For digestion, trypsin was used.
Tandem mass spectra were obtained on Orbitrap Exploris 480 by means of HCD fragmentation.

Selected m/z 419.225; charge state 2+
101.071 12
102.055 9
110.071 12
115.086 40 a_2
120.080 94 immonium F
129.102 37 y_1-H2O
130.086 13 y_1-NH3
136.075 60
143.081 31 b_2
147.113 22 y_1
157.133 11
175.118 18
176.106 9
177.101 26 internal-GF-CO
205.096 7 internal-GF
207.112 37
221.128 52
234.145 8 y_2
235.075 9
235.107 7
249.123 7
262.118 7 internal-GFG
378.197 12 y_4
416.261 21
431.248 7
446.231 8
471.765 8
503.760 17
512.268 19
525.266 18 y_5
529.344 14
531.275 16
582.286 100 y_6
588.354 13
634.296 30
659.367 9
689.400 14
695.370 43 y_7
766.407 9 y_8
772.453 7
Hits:
#1 AAIGFGSSK 99%
Mods: none
Matched intensity: 52%
Cleavages seen: 7 of 8
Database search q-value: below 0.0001
Residues whose order the peaks leave open: G6-S7